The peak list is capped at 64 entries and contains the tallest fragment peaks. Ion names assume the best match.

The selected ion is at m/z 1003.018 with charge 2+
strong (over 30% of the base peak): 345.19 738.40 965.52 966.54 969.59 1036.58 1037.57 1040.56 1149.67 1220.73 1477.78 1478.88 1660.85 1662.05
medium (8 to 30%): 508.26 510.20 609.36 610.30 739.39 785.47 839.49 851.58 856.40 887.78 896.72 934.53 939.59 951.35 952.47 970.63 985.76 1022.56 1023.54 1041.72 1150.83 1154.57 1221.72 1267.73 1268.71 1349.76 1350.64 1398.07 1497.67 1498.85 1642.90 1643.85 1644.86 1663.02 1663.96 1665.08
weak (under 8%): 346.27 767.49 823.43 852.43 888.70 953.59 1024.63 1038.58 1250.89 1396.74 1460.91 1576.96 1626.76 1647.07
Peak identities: 1036.58 -> y9, 965.52 -> y8, 1660.85 -> b15, 1149.67 -> y10, 966.54 -> y8 13C, 1037.57 -> y9 13C, 1220.73 -> y11, 1662.05 -> b15 13C, 345.19 -> y3, 1477.78 -> y13, 969.59 -> b9, 1040.56 -> b10, 1478.88 -> y13 13C, 738.40 -> y6, 1150.83 -> y10 13C, 1267.73 -> b12, 1642.90 -> b15-H2O, 1221.72 -> y11 13C, 1349.76 -> y12, 952.47 -> b9-NH3, 1023.54 -> b10-NH3, 896.72 -> y16^2, 1497.67 -> b14, 1350.64 -> y12 13C, 1268.71 -> b12 13C, 1041.72 -> b10 13C, 609.36 -> y5, 508.26 -> y4, 856.40 -> b8, 1663.96 -> y15, 970.63 -> b9 13C, 851.58 -> y7, 1022.56 -> b10-H2O, 510.20 -> b5-H2O, 1154.57 -> b11, 1498.85 -> b14 13C, 785.47 -> b7, 739.39 -> y6 13C, 1665.08 -> y15 13C, 839.49 -> b8-NH3, 1396.74 -> b13, 767.49 -> b7-H2O, 953.59 -> b9-NH3 13C, 1576.96 -> y14, 823.43 -> y15-H2O^2, 852.43 -> y7 13C, 1024.63 -> b10-NH3 13C
Hits:
  NVQSVQEALANIETYPTK, firm, 99%
Modified residues: none
Elemental formula: C87H141N23O31
Theoretical neutral mass: 2004.0164 Da
Bonds covered: 14 of 17
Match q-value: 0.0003
Species: Thermaerobacillus caldiproteolyticus

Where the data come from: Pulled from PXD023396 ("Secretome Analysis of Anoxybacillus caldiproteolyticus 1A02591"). The sample was prepared from Thermaerobacillus caldiproteolyticus. Sample conditions: strain: 1A02591; material: culture supernatant (secretome); medium: casein medium (0.3% casein, 0.2% yeast extract, artificial seawater, pH 7.5); time: 12 h growth at 55°C; extract: TCA/acetone precipitated proteins, trypsin digest; genome: JAEILW000000000. Enzyme used for proteolysis: trypsin. Fragmentation by CID; spectra measured on LTQ Orbitrap Elite. MS2 resolution: low (0.5 m/z tolerance).